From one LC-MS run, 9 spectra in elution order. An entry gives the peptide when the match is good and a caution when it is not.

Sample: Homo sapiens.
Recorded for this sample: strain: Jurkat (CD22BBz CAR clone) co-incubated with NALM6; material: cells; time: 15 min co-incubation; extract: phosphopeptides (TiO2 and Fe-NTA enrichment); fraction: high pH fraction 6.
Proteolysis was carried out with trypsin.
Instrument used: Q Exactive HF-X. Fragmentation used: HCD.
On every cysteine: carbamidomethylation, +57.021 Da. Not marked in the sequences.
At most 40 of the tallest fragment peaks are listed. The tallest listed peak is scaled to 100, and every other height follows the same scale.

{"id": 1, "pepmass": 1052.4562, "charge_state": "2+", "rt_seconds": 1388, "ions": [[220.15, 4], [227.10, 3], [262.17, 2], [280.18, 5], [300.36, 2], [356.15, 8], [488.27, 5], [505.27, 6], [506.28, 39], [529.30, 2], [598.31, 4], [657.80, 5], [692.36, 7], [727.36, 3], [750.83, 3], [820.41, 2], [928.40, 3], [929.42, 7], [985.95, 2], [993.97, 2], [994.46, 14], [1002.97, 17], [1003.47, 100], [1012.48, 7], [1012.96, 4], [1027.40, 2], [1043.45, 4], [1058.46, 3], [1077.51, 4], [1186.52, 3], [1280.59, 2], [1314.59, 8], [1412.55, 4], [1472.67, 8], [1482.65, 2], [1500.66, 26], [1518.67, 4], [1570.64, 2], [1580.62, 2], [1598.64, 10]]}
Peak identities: b2 (220.15); internal PE (227.10); y2-H2O (262.17); y2 (280.18); internal PEE (356.15); y4-H2O (488.27); y4 (506.28); b5 (529.30); b6-H3PO4 (598.31); b12-H3PO4^2 (657.80); y5 (692.36); b7-H3PO4 (727.36); b13-H3PO4^2 (750.83); y6 (820.41); b16-H3PO4^2 (928.40); b9-H3PO4 (929.42); prec-H3PO4^2 (1003.47); b9 (1027.40); prec-H2O^2 (1043.45); b10-H3PO4 (1058.46); y8 (1077.51); b11-H3PO4 (1186.52); b12-H3PO4 (1314.59); b12 (1412.55); b13-H3PO4 (1500.66); a13 (1570.64); b13-H2O (1580.62); b13 (1598.64)
Call: R[Label:13C(6)]GHTAS[Phospho]ESDEQQWPEEK[Label:2H(4)]
Confidence in the match: medium
Lower-ranked matches: R[Label:13C(6)]GHTASES[Phospho]DEQQWPEEK[Label:2H(4)] (very low)
Positional isomers that this scan does not fully resolve.

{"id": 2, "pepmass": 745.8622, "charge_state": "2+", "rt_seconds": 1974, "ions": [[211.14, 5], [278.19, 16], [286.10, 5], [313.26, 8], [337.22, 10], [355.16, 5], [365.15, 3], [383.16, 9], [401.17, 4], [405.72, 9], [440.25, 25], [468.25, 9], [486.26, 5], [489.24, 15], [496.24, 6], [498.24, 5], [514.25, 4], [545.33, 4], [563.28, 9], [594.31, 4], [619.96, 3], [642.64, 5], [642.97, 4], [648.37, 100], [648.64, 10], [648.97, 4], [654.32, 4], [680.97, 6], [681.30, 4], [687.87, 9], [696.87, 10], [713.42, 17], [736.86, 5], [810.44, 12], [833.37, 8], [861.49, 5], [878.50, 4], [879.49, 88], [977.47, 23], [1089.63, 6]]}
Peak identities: internal PI (211.14); b3-H2O (286.10); y2 (313.26); b4-H2O (383.16); b4 (401.17); y8-H3PO4^2 (440.25); a5 (486.26); y8^2 (489.24); b5-H2O (496.24); b5 (514.25); y10^2 (594.31); prec-H3PO4^2 (696.87); y6 (713.42); prec-H2O^2 (736.86); y8-H3PO4 (879.49); y8 (977.47); y10-H3PO4 (1089.63)
Call: ESSPIPS[Phospho]PTSDR[Label:13C(6)]K[Label:2H(4)]
Confidence in the match: fairly high
PTMs: phosphorylation on S7, a heavy SILAC label on R12 and a SILAC label on K13
Elemental formula: C52[13C]6H94[2H]4N17O26P
Calculated monoisotopic mass: 1489.7059 Da

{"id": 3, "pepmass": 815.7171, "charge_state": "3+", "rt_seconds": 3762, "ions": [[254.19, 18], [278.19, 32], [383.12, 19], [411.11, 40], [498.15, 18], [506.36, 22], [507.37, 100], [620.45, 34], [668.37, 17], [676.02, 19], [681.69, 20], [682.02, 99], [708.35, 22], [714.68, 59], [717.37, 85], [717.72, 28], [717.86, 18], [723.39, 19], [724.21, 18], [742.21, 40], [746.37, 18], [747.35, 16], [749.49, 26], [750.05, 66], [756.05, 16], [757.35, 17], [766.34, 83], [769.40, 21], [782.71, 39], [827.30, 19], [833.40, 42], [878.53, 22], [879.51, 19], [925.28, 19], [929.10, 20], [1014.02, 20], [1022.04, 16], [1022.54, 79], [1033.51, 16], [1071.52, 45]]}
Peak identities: b15-H3PO4^2 (708.35); y6 (746.37); b15^2 (757.35); y7-CH4SO (769.40); y7 (833.40); y9 (1033.51)
Call: AATEALGEK[Label:2H(4)]S[Phospho]PDSATVSGYDIM[Oxidation]K[Label:2H(4)]
Confidence in the match: very low
Lower-ranked matches: AATEALGEK[Label:2H(4)]SPDS[Phospho]ATVSGYDIM[Oxidation]K[Label:2H(4)] (very low)
Positional isomers that this scan does not fully resolve.

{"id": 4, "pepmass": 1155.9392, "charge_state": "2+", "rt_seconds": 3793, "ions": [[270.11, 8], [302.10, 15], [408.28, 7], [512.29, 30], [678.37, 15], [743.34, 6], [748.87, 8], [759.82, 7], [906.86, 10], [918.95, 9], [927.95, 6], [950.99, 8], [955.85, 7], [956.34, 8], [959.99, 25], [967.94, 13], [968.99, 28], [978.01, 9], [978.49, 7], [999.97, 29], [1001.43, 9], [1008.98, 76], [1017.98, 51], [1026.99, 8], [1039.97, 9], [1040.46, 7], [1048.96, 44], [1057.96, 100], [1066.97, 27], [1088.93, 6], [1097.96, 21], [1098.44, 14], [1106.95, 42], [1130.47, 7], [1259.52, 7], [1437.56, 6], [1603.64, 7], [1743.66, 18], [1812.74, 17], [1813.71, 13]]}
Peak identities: b3 (302.10); y6 (743.34); y15-H3PO4^2 (906.86); y15^2 (955.85); y8 (1001.43); prec-H3PO4^2 (1106.95); y9 (1130.47); y10 (1259.52); y15-H3PO4 (1812.74)
Call: GEDVPS[Phospho]EEEEEEENGFEDR[Label:13C(6)]
Confidence in the match: medium

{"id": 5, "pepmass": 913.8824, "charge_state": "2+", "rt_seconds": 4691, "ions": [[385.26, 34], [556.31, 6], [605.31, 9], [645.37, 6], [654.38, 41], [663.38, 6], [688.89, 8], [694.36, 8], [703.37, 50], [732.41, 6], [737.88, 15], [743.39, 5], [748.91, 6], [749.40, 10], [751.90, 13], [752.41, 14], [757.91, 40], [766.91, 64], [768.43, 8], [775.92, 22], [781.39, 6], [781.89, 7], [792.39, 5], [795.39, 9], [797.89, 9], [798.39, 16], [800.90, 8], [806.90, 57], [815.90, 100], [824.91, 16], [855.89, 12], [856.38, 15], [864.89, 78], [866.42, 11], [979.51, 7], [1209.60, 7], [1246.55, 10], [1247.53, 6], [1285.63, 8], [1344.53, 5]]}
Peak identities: y3 (385.26); y10-H3PO4^2 (556.31); y10^2 (605.31); y12-H3PO4^2 (654.38); y12-H2O^2 (694.36); y12^2 (703.37); y13-H3PO4^2 (737.88); y14-H3PO4^2 (781.39); y14-H3PO4^2+i (781.89); y6 (795.39); prec-H3PO4^2 (864.89); y7 (866.42); y8 (979.51); y10 (1209.60); b12-H3PO4 (1344.53)
Call: S[Phospho]SS[Phospho]PVTELASRS[Phospho]PIR
Confidence in the match: medium
Lower-ranked matches: SS[Phospho]S[Phospho]PVTELASRS[Phospho]PIR (very low); S[Phospho]SS[Phospho]PVTELAS[Phospho]RSPIR (very low)
Positional isomers that this scan does not fully resolve.

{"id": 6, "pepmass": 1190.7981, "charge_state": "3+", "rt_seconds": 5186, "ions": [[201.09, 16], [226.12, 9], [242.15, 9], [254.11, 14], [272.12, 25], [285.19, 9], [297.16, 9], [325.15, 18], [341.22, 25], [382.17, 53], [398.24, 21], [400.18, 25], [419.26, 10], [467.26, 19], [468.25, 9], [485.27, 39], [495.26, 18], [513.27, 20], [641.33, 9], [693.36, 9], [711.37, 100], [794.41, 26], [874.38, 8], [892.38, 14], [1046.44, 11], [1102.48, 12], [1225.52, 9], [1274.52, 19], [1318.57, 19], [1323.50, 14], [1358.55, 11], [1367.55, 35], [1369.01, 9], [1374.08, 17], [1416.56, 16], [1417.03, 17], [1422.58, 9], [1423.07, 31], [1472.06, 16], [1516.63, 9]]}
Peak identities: b2 (201.09); internal IQ (242.15); b3-H2O (254.11); b3 (272.12); b4-H2O (325.15); y3 (341.22); b5-H2O (382.17); y4 (398.24); b5 (400.18); y5-H2O (467.26); y5 (485.27); b6-H2O (495.26); b6 (513.27); b7 (641.33); y7-H2O (693.36); y7 (711.37); y8-H3PO4 (794.41); y8-H2O (874.38); y8 (892.38); y18-H3PO4^2 (1046.44); y10-H2O (1102.48); y22-H3PO4^2 (1323.50)
Call: EAAAGIQWS[Phospho]EEET[Phospho]EDEEEEKEVT[Phospho]PESGPPK
Confidence in the match: fairly high
PTMs: phosphorylation on S9, phosphorylation on T13 and phosphorylation on T23
Elemental formula: C140H215N34O69P3
Calculated monoisotopic mass: 3569.3573 Da

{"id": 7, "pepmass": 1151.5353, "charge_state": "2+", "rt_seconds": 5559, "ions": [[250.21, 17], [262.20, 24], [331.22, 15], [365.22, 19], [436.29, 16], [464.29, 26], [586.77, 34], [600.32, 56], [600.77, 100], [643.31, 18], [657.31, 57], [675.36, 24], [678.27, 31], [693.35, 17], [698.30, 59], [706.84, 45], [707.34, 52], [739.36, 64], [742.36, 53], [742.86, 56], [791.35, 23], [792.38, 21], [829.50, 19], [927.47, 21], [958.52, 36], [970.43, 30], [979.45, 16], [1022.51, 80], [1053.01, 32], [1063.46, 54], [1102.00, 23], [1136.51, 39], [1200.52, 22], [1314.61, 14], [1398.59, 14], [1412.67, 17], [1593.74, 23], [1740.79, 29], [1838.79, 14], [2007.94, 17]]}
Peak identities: a5 (436.29); b5 (464.29); y8 (970.43); y20-H3PO4^2 (1053.01); y20^2 (1102.00); y10-H3PO4 (1136.51); b13-H2O (1314.61); y16-H3PO4 (1740.79); y16 (1838.79); y19-H3PO4 (2007.94)
Call: VPPGLPSSVYAPS[Phospho]PNSDDFNR[Label:13C(6)]
Confidence in the match: medium

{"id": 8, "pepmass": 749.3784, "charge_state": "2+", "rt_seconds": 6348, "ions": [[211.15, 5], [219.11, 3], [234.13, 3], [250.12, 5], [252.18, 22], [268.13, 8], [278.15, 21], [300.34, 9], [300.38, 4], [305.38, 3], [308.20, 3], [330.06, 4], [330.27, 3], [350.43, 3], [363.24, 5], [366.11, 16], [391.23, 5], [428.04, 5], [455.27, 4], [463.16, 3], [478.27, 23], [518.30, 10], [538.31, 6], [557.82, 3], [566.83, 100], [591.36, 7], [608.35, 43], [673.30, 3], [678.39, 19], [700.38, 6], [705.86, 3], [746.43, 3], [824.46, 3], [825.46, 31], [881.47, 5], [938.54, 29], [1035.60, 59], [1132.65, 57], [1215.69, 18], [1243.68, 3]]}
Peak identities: internal PL (211.15); y2 (252.18); b3-H3PO4 (268.13); internal PPL (308.20); b3 (366.11); internal PPLF (455.27); b4 (463.16); y4 (478.27); y9^2 (518.30); y10-H2O^2 (557.82); y10^2 (566.83); y5 (591.36); y11-H3PO4^2 (608.35); b6 (673.30); y6 (678.39); prec-H3PO4^2 (700.38); y12^2 (705.86); y7 (825.46); y8 (938.54); y9 (1035.60); y10 (1132.65); y11-H3PO4 (1215.69)
Call: SPT[Phospho]PPLFSLPEAR[Label:13C(6)]
Confidence in the match: high
PTMs: phosphorylation on T3 and a heavy SILAC label on R13
Elemental formula: C59[13C]6H103N16O22P
Calculated monoisotopic mass: 1496.7372 Da

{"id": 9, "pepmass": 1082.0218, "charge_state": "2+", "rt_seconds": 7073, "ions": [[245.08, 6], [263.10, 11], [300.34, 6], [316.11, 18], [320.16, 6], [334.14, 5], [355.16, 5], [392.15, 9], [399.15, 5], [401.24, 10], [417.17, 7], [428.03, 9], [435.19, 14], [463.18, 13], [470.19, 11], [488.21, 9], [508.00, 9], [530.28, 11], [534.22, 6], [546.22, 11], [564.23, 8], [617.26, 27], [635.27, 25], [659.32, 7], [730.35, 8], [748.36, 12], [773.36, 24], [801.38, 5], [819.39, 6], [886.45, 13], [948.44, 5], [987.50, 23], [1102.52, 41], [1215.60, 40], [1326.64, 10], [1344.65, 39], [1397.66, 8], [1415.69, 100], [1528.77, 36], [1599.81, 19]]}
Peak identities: internal DE (245.08); internal FD (263.10); internal DEA (316.11); b3 (320.16); internal AFD (334.14); internal FDE (392.15); y3 (401.24); b4-H2O (417.17); b4 (435.19); internal AFDE (463.18); y4 (530.28); b5-H2O (546.22); b5 (564.23); b6-H2O (617.26); b6 (635.27); y5 (659.32); b7-H2O (730.35); b7 (748.36); y6 (773.36); b8-H2O (801.38); b8 (819.39); y7 (886.45); b9 (948.44); y8 (987.50); y9 (1102.52); y10 (1215.60); y11-H2O (1326.64); y11 (1344.65); y12-H2O (1397.66); y12 (1415.69); y13 (1528.77); y14 (1599.81)
Call: TAFDEAIAELDTLNEESYK[Label:2H(4)]
Confidence in the match: high
PTMs: a SILAC label on K19
Elemental formula: C94H139[2H]4N21O37
Calculated monoisotopic mass: 2162.0205 Da